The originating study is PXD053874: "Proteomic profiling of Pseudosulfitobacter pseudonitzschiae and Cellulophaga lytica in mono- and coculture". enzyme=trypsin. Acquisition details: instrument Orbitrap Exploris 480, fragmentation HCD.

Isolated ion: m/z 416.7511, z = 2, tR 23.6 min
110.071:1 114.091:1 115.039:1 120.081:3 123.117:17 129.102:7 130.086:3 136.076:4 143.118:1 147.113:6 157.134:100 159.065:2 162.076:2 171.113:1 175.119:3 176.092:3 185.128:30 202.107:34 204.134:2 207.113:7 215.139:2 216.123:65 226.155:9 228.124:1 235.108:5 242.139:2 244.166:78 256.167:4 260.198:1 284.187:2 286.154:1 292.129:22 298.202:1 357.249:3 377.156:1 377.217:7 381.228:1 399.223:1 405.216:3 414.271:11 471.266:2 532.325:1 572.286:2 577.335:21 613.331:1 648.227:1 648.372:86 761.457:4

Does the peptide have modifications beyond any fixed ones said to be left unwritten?
No reportable modification.

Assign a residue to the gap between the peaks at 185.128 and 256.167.
The step is 71.039; alanine (A) has residue mass 71.037 and matches it.

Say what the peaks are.
147.113 -> y1 +K; 244.166 -> y2 +P; 357.249 -> y3 +L; 414.271 -> y4 +G; 577.335 -> y5 +Y; 648.372 -> y6 +A; 761.457 -> y7 +I; 381.228 -> y7(2+); 185.128 -> b2 +AI; 256.167 -> b3 +A; 129.102 -> y1-H2O; 130.086 -> y1-NH3; 226.155 -> y2-H2O; 157.134 -> a2; 143.118 -> internal-GL-CO; 171.113 -> internal-GL; 207.113 -> internal-AY-CO; 235.108 -> internal-AY; 292.129 -> internal-AYG; 405.216 -> internal-IAYG; 136.076 -> imm Y

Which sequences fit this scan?
AIAYGLPK
How sure: high

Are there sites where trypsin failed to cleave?
No missed sites.

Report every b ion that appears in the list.
b2 and b3.